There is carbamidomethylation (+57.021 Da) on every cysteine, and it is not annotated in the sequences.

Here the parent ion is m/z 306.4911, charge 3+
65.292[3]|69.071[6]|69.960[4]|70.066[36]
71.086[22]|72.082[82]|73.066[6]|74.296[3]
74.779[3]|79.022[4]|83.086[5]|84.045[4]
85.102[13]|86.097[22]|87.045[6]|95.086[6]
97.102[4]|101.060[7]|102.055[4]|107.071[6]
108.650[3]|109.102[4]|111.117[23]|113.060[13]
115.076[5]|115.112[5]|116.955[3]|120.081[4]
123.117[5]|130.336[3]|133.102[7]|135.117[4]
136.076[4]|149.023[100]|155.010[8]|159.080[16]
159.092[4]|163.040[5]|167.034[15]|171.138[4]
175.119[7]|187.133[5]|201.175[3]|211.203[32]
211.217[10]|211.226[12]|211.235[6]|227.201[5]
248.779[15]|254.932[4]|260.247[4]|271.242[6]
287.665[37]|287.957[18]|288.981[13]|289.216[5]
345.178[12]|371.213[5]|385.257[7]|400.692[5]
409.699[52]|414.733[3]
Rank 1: VEDWGRR
Reliability: 90%
Modified residues: none
Elemental formula: C39H60N14O12
Theoretical neutral mass: 916.4515 Da
Mass error: -0.0 ppm
Matched intensity: 28%
Bonds covered: 4 of 6
Protein match: Small ribosomal subunit protein bS6 (rpsF, Q0K9E5)
Location: 39-45
Protein's organism: Cupriavidus necator
Order not shown by the fragments: W4-R6
Peak identities: 175.119 [y1 +R], 287.665 [y4^2 +WGR], 345.178 [y5^2 +D], 409.699 [y6^2 +E], 371.213 [y3-NH3], 400.692 [y6-H2O^2], 72.082 [V immonium], 84.045 [E-H2O immonium], 102.055 [E immonium], 159.092 [W immonium]

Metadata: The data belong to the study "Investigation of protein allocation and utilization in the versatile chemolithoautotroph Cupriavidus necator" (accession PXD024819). The sample derives from Cupriavidus necator H16. Conditions of this sample: strain: H16 (DSM 428); genome: GCA_000009285.2; material: whole cells; setting: chemostat steady state; medium: minimal medium, ammonium limitation (fructose carbon source); dilution rate: 0.20 per hour. Proteins were subjected to digestion with trypsin. Instrument = Q Exactive HF; fragmentation = HCD.